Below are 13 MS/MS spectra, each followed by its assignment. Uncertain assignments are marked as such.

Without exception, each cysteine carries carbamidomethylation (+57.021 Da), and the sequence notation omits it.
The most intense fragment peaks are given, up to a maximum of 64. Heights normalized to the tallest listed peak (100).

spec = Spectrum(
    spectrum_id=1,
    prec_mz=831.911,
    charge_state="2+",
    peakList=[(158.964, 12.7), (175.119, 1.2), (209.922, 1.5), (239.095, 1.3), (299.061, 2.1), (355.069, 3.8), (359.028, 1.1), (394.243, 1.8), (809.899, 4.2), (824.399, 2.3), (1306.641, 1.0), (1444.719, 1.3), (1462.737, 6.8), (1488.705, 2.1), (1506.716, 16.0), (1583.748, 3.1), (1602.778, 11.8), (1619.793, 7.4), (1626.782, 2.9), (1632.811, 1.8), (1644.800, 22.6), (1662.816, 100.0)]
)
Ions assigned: y1 +R (175.119), y15 (1462.737), b16 (1488.705), y15-H2O (1444.719), prec (1662.816)
Potential peptides:
1. AEGPSGTVGRPGEAISR with a sodium ion in place of a proton (+21.982 Da); the site is not settled: toss-up, 40%

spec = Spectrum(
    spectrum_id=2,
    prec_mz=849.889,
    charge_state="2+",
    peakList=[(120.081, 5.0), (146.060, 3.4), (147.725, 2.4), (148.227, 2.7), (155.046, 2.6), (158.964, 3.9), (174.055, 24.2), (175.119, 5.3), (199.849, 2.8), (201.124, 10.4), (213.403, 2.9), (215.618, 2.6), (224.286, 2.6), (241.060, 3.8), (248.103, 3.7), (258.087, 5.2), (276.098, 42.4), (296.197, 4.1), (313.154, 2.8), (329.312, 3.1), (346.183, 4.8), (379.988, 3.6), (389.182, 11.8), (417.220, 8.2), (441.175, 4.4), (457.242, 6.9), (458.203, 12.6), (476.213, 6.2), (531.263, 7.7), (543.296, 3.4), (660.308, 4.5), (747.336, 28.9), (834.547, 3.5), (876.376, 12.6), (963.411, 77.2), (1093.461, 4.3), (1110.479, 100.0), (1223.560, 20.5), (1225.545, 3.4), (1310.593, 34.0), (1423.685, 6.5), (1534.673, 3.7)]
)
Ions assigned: y1 +R (175.119), y3 +GN (346.183), y4 +A (417.220), y5 +N (531.263), y6 +E (660.308), y7 +S (747.336), y8 +E (876.376), y9 +S (963.411), y10 +F (1110.479), y11 +L (1223.560), y12 +S (1310.593), y13 +L (1423.685), b2 +GW[Dioxidation] (276.098), b3 +L (389.182), b4 +S (476.213), y10-NH3 (1093.461), b2-H2O (258.087), b4-H2O (458.203), a2 (248.103), internal LS (201.124), imm(F) (120.081)
Potential peptides:
1. GW[Dioxidation]LSLFSESENAGNR: very likely, 90%
Share of listed intensity explained: 82% | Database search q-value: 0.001

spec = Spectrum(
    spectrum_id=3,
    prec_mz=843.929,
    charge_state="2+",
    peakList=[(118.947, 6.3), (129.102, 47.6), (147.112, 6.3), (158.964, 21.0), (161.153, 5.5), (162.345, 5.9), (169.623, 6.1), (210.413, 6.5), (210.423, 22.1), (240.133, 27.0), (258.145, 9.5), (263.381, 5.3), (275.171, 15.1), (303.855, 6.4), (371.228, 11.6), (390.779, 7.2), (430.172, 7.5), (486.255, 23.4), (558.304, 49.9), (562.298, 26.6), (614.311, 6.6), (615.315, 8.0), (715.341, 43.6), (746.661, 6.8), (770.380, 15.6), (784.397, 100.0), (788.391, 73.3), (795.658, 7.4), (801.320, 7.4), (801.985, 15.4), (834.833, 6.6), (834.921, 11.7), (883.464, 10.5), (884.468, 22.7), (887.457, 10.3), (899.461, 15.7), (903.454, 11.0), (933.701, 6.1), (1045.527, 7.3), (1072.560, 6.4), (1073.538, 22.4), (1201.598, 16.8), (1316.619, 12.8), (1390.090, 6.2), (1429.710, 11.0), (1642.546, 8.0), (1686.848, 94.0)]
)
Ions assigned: y1 +K (147.112), y3 +GA (275.171), y5 +PW[Trp->Kynurenin] (562.298), y7 +PE (788.391), y8 +V (887.457), y9 +W (1073.538), y11 +GA (1201.598), y12 +D (1316.619), y13 +I (1429.710), b2 +KE (258.145), b3 +I (371.228), b4 +D (486.255), b6 +GA (614.311), b8 +WV (899.461), y1-H2O (129.102), y7-H2O (770.380), b2-H2O (240.133), prec-H2O++ (834.921), prec (1686.848), internal DGAW (430.172)
Potential peptides:
1. KEIDGAWVPEPW[Trp->Kynurenin]GAK: toss-up, 60%
2. KEIDGAW[Trp->Kynurenin]VPEPWGAK: long shot, 15%
Localization is not certain.

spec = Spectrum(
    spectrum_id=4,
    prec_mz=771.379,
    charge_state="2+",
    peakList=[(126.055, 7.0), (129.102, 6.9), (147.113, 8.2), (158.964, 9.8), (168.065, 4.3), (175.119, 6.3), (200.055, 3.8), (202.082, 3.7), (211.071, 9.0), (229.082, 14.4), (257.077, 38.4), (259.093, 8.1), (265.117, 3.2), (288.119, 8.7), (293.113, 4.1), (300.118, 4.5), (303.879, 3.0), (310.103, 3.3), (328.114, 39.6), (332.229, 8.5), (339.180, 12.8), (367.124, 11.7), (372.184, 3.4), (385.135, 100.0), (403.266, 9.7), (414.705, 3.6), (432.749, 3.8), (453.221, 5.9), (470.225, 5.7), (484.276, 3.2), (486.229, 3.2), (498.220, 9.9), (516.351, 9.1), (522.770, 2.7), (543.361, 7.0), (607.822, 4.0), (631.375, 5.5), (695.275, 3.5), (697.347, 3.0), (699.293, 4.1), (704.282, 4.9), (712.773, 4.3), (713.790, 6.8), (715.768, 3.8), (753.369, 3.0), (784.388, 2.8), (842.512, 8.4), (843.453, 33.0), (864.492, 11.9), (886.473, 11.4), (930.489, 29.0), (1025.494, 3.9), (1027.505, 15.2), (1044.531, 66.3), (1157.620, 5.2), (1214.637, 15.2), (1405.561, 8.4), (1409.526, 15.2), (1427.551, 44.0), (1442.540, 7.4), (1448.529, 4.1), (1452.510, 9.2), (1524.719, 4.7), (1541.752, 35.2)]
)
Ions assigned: y1 +K (147.113), y3 +GK (332.229), y4 +A (403.266), y5 +L (516.351), y6 +D (631.375), y8 +PD (843.453), y9 +S (930.489), y10 +N (1044.531), y10++ (522.770), y11 +I (1157.620), y12 +G (1214.637), y12++ (607.822), b2 +[Delta:H(2)C(2)]-DD (257.077), b3 +A (328.114), b4 +G (385.135), b5 +I (498.220), b7 +NS (699.293), y1-H2O (129.102), y10-NH3 (1027.505), b3-H2O (310.103), b4-H2O (367.124), a2 (229.082), a3 (300.118), a5 (470.225), prec (1541.752), internal NS (202.082)
Potential peptides:
1. [Delta:H(2)C(2)]-DDAGINSPDDLAGKK: very likely, 85%
Share of listed intensity explained: 64% | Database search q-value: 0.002

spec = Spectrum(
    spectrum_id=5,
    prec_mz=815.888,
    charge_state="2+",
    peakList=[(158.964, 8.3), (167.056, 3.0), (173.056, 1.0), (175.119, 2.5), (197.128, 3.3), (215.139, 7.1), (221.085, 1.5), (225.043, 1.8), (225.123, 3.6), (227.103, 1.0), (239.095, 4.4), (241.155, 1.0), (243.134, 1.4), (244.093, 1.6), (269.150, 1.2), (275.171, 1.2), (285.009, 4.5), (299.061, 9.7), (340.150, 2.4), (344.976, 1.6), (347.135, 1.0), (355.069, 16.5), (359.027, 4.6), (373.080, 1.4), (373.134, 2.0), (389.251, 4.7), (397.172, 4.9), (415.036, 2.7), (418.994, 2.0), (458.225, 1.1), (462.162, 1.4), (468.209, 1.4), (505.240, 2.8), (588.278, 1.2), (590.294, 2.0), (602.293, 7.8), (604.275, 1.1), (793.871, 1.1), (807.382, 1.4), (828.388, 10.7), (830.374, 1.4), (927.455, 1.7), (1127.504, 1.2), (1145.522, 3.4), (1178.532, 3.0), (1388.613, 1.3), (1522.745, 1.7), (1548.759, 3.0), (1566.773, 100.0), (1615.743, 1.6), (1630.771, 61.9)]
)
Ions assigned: no ion series assigned
Potential peptides: no reliable match

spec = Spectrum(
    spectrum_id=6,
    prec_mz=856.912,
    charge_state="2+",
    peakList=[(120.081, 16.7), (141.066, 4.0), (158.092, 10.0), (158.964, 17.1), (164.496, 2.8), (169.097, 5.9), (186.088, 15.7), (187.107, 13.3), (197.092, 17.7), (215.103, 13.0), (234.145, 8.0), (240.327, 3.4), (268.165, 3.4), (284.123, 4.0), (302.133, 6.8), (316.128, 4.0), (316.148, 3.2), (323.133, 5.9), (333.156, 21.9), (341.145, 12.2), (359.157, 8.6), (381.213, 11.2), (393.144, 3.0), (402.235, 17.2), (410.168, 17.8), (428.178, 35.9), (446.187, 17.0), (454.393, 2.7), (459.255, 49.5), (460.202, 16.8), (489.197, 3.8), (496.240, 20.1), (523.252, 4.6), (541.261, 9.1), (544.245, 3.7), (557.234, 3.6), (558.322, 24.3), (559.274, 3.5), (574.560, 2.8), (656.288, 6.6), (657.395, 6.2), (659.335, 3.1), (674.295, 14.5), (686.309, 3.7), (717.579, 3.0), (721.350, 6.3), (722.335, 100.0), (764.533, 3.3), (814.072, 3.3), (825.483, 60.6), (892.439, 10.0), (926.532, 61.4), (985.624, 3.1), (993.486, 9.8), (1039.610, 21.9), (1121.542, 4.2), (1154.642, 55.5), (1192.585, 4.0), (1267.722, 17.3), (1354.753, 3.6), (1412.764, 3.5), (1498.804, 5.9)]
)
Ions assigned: y2 +SK (234.145), y3 +F (381.213), y4 +N[Deamidated] (496.240), y6 +PE (722.335), y8 +GI (892.439), y9 +T (993.486), y10 +Q (1121.542), y11 +A (1192.585), b2 +NA (186.088), b3 +F (333.156), b3-NH3 (316.128), a2 (158.092), internal GIP (268.165), internal PEN[Deamidated]F (489.197), imm(F) (120.081)
Potential peptides:
1. NAFSTAQTGIPEN[Deamidated]FSK: very likely, 95%
Share of listed intensity explained: 28% | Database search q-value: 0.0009

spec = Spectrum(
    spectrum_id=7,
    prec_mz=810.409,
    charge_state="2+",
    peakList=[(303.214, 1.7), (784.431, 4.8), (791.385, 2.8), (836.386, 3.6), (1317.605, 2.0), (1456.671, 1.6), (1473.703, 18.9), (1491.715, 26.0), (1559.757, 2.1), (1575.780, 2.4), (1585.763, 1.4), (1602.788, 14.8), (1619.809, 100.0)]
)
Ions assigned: y7 (836.386), b7 (784.431), b13 (1473.703), b13-NH3 (1456.671), prec (1619.809)
Potential peptides:
1. RITAVQDNLNNPDK with a sodium ion in place of a proton (+21.982 Da); the site is not settled: toss-up, 40%

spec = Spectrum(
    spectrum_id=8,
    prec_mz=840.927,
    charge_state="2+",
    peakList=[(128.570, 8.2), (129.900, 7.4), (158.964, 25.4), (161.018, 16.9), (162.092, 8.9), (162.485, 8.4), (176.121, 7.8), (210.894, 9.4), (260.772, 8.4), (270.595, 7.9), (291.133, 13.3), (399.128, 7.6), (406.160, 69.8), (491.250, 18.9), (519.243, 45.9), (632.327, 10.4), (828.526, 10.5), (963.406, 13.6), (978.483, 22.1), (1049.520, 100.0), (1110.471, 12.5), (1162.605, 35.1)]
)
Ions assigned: y9 (978.483), y10 +A (1049.520), y11 +I (1162.605), b2 +[Delta:H(2)C(2)]-YT (291.133), b3 +D (406.160), b4 +L (519.243), b5 +I (632.327), a1 (162.092), a4 (491.250)
Potential peptides:
1. [Delta:H(2)C(2)]-YTDLIASDISTNVSR: toss-up, 40%

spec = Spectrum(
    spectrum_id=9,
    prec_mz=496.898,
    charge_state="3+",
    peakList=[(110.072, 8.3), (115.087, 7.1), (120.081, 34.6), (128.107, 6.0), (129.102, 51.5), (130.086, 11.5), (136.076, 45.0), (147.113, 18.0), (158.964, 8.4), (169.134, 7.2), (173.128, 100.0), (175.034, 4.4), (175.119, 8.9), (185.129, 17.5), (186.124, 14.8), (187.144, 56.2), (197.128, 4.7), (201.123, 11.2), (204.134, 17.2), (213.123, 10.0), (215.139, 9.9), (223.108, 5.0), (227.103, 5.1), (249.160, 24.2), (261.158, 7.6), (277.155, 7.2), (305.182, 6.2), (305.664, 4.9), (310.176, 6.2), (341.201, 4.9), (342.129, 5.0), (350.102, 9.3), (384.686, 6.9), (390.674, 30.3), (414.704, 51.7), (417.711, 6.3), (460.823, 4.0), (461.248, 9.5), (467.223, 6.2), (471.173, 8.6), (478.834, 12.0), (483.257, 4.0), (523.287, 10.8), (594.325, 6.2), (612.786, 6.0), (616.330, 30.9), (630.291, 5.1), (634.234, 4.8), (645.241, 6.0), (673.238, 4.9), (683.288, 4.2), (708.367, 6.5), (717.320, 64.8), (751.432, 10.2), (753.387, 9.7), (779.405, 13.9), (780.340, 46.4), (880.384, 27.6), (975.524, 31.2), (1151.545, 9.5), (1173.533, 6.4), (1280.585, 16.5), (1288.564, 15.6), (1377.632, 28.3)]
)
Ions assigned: y1 +K (147.113), y2 +G (204.134), y6 (616.330), y7 +H (753.387), y10 +SM[Oxidation]W (1173.533), y11 +D (1288.564), b2 +SI (201.123), y1-H2O (129.102), y1-NH3 (130.086), y2-H2O (186.124), a2 (173.128), internal DSM[Oxidation] (350.102), imm(H) (110.072)
Potential peptides:
1. SIDSM[Oxidation]WHPDTVGK: likely, 65%
2. SIDSMW[Oxidation]HPDTVGK: long shot, 20%
Localization is not certain.

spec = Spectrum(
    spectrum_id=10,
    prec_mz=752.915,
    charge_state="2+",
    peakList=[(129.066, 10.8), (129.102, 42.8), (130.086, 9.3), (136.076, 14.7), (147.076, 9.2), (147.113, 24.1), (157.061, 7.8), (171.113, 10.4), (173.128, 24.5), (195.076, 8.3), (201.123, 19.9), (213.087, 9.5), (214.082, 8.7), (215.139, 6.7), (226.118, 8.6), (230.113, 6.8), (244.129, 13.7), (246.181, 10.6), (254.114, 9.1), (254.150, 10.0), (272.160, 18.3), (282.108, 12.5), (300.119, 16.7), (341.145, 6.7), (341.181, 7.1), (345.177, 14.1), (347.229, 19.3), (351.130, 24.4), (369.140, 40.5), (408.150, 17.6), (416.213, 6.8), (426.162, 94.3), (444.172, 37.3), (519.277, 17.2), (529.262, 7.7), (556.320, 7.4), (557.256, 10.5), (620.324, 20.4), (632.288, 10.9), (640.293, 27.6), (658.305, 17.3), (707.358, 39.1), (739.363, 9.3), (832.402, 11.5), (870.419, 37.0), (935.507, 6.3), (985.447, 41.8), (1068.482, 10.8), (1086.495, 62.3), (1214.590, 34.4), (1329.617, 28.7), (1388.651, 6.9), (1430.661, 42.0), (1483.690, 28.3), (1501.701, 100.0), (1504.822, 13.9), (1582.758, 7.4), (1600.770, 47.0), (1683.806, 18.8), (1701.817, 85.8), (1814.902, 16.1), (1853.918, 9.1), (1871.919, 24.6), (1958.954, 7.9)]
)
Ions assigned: y6 (556.320), y9 +EHI (935.507), b2 +TQ (230.113), b2-NH3 (213.087), prec (1504.822)
Potential peptides:
1. TQLNIEHIGPGLGR: long shot, 30%

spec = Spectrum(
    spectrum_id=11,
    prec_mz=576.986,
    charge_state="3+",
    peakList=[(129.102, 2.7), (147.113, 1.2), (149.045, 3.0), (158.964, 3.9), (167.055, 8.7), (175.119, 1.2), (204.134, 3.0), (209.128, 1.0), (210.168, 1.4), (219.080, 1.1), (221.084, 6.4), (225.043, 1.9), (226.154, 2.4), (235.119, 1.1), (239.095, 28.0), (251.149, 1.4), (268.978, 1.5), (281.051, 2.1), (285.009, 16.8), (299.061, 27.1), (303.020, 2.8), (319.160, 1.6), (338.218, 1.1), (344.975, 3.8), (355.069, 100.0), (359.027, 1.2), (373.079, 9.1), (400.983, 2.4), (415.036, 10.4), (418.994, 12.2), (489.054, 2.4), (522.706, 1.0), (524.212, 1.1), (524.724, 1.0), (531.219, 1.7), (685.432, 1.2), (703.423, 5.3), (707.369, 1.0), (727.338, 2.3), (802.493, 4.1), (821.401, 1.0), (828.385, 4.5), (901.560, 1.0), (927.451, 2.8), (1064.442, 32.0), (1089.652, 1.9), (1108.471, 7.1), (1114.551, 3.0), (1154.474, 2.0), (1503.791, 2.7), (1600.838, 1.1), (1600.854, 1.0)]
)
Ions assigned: y1 +K (147.113), y2 +G (204.134), y3 +N[Deamidated] (319.160), y7 (727.338), y8 +T (828.385), y9 +V (927.451), y14 (1503.791), y15 +P (1600.838), b2 +KP (226.154), b6 (703.423), b7 +V (802.493), b8 +V (901.560), y1-H2O (129.102), b2-NH3 (209.128)
Potential peptides:
1. KPHLNIVVTGHVDN[Deamidated]GK: very likely, 90%
Share of listed intensity explained: 10% | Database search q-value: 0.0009

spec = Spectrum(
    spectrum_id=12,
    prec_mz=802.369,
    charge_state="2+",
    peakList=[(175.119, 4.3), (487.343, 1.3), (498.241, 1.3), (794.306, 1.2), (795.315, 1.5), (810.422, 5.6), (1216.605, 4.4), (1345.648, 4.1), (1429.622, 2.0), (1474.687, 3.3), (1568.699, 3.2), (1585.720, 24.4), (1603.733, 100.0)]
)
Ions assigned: y1 +R (175.119), y4 +HGE (498.241), y7 +LAQ (810.422), y12 (1345.648), y13 +E (1474.687), b13 (1429.622), prec (1603.733)
Potential peptides:
1. EEEVGLDLAQHGER, carrying a sodium ion in place of a proton (+21.982 Da) at an undetermined site: toss-up, 40%

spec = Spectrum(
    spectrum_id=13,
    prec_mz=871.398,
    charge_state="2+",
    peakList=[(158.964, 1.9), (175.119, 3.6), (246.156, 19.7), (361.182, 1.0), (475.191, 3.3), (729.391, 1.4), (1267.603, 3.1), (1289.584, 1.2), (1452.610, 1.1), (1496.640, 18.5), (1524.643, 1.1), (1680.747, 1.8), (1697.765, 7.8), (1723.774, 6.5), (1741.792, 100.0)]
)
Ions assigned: y1 +R (175.119), y2 +A (246.156), y3 +D (361.182), y11 (1267.603), b4 (475.191), b13 (1496.640), y13-NH3 (1524.643), prec (1741.792)
Potential peptides:
1. TVHDYVVSGTYHDAR with a sodium ion in place of a proton (+21.982 Da); the site is not settled: toss-up, 40%

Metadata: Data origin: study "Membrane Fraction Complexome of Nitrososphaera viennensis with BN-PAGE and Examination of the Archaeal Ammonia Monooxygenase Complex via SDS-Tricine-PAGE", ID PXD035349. The material is from Nitrososphaera viennensis EN76. Enzyme used for proteolysis: trypsin. The mass spectrometer was Q Exactive HF. Peaks come from MaxQuant's processed lists, in which most multiply charged fragments are given as 1+.